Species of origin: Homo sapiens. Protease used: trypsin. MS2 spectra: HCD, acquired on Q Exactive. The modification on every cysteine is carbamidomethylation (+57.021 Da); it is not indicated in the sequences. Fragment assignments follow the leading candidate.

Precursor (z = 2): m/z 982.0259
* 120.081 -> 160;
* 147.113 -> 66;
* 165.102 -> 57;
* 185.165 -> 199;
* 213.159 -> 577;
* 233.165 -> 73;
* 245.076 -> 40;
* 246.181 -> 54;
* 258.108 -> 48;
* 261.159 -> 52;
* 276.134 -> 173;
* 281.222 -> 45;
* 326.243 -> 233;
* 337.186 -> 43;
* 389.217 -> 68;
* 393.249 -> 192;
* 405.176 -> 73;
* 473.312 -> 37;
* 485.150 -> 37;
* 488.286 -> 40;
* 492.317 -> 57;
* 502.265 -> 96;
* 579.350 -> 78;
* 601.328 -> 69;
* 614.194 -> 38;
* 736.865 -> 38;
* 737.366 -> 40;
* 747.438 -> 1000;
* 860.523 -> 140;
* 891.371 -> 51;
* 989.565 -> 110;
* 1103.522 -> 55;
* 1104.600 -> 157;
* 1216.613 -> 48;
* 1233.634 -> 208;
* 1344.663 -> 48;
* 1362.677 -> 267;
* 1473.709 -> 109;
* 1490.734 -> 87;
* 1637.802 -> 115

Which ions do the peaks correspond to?
y1 = 147.113, y2 = 246.181, y3 = 393.249, y4 = 492.317, y5 = 579.350, y7 = 747.438, y8 = 860.523, y9 = 989.565, y10 = 1104.600, y11 = 1233.634, y12 = 1362.677, y13 = 1490.734, y14 = 1637.802, b2 = 213.159, b3 = 326.243, b4 = 473.312, b9 = 1103.522, b10 = 1216.613, y12-H2O = 1344.663, y13-NH3 = 1473.709, y13-H2O^2+ = 736.865, a2 = 185.165, int(IF-CO) = 233.165, int(EN(deam)) = 245.076, int(QE) = 258.108, int(IF) = 261.159, int(FQ) = 276.134, int(IFQ) = 389.217, int(FQE) = 405.176, int(PASVF) = 502.265, immonium F = 120.081, y13-H2O^2+ M+1 = 737.366

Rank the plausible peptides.
#1 VLIFQEEN(deam)EIPASVFVK (prob. 99%)

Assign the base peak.
The ion y7 accounts for m/z 747.438: the last 7 residues (PASVFVK), charge 1+.